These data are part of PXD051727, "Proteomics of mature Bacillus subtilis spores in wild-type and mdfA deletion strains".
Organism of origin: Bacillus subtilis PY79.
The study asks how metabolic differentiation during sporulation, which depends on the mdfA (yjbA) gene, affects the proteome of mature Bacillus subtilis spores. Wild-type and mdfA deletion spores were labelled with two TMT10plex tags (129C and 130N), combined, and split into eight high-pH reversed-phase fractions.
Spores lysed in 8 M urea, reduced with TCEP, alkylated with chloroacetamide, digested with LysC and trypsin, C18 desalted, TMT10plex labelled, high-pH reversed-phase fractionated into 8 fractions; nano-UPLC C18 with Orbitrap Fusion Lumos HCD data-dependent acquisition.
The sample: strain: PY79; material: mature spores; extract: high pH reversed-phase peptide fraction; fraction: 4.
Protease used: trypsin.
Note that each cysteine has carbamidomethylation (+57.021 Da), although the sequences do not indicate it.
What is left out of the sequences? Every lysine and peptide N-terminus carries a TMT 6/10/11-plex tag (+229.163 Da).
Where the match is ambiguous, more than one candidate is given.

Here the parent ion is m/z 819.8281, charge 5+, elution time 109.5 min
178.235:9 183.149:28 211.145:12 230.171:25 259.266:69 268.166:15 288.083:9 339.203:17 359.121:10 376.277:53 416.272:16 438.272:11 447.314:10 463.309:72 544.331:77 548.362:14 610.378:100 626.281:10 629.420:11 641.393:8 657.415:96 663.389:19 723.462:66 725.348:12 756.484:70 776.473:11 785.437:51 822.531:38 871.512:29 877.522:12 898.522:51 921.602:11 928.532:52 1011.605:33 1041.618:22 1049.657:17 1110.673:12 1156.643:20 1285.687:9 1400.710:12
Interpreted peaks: 376.277: y1; 463.309: y2; 610.378: y3; 723.462: y4; 822.531: y5; 921.602: y6; 1049.657: y8; 416.272: b2; 544.331: b3; 657.415: b4; 756.484: b5; 871.512: b6; 928.532: b7; 1041.618: b8; 1156.643: b9; 1285.687: b10; 1400.710: b11; 629.420: a4; 183.149: PI-CO internal; 211.145: PI internal; 268.166: GPI internal; 288.083: N[+0.9840]GD internal; 339.203: PIGA internal; 359.121: AN[+0.9840]GD internal; 438.272: PIGAV internal; 230.171: cleaved tag
Call: SVQLVN[+0.9840]GIDEDM[+15.9949]NSYTVGPIVAN[+0.9840]GDPIGAVVIFSK
Confidence in the match: 0.75
Other contenders: SVQLVN[+0.9840]GIDEDM[+15.9949]N[+0.9840]SYTVGPIVANGDPIGAVVIFSK (confidence 0.15)
Same sequence; the site is what is uncertain.
From protein: Stage V sporulation protein T (spoVT, P37554); Precursor neutral mass: 4094.104 Da